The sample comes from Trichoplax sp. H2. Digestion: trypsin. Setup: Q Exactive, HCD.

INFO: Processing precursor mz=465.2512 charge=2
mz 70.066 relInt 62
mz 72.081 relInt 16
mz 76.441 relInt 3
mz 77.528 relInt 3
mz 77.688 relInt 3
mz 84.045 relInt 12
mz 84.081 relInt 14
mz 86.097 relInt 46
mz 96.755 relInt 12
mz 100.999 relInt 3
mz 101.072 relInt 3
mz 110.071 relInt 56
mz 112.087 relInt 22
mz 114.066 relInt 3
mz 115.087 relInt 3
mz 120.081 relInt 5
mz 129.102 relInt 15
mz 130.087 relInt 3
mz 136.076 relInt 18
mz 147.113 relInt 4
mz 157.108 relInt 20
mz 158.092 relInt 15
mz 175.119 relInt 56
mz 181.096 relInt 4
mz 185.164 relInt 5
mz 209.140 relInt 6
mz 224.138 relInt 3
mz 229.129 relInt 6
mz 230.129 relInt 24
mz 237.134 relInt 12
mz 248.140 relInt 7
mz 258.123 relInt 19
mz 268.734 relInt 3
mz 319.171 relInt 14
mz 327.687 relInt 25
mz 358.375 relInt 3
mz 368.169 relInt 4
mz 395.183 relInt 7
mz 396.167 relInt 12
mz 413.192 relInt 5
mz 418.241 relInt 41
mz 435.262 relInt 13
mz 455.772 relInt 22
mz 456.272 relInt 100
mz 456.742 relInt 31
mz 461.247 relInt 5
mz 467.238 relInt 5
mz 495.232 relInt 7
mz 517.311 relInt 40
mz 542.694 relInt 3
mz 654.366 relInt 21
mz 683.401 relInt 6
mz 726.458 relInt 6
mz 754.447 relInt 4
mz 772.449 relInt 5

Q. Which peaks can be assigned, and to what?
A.
175.119,y1 +R
319.171,y3 +SG
418.241,y4 +V
517.311,y5 +V
654.366,y6 +H
327.687,y6++
413.192,b3 +QFH
157.108,y1-H2O
158.092,y1-NH3
258.123,b2-H2O
395.183,b3-H2O
396.167,b3-NH3
495.232,b4-NH3
101.072,a1
248.140,a2
456.742,parent-NH3++
209.140,int(HV-CO)
237.134,int(HV)
72.081,immonium V
84.045,immonium Q-NH3
110.071,immonium H
112.087,immonium R-NH3
120.081,immonium F

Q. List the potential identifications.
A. QFHVVSGR
Reliability: almost certain
Lower-ranked matches: none found

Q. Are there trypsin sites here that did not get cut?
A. Missed sites: 0.

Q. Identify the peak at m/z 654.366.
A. Identity of m/z 654.366: y6 - the last 6 residues (HVVSGR), charge 1+.

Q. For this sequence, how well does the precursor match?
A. A theoretical m/z of 465.2512 puts the error at -0.1 ppm.